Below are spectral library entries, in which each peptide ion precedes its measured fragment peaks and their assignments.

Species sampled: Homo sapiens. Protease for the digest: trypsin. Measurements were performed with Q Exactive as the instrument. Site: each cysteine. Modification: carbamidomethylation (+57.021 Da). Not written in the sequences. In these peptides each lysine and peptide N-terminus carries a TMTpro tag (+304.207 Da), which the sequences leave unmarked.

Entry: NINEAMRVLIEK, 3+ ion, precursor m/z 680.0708
305.214 18 whole tag
323.224 22
388.286 8
419.258 11 b(1)
425.929 5
451.319 79 y(1)
459.370 18
505.955 7
506.143 5
566.346 23
580.361 23 y(2)
646.384 6 b(3)
665.414 38
693.445 12 y(3)
746.472 9
757.960 9
775.424 15 b(4)
806.532 10 y(4)
846.461 17 b(5)
875.549 24
941.037 86
942.542 32
1717.921 100
Probability correct: 99%

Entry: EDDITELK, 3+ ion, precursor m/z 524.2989
323.229 10
451.319 100 y(1)
549.281 8 b(2)
564.404 45 y(2)
568.916 6
613.954 5
664.310 92 b(3)
693.445 10 y(3)
777.393 51 b(4)
860.431 26 b(5)-H2O
878.441 16 b(5)
1007.484 18 b(6)
1070.833 25
1254.828 14
Probability correct: 99%

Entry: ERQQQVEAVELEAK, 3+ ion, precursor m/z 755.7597
305.214 7 whole tag
362.257 5
434.256 7 b(1)
451.319 61 y(1)
522.355 100 y(2)
535.659 5
633.387 7 y(3)-H2O
637.341 11 b(8)++
651.397 92 y(3)
671.319 9
764.481 70 y(4)
893.524 66 y(5)
992.591 21 y(6)
1072.143 21
Probability correct: 99%

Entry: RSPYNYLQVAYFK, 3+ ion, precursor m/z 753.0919
305.215 8 whole tag
323.225 7
388.287 7
451.320 72 y(1)
459.368 7
543.285 5 b(6)++
598.388 73 y(2)
664.358 8
756.086 7
761.451 100 y(3)
832.488 90 y(4)
931.557 43 y(5)
1059.612 19 y(6)
1070.288 19
1198.655 20 b(7)
Probability correct: 99%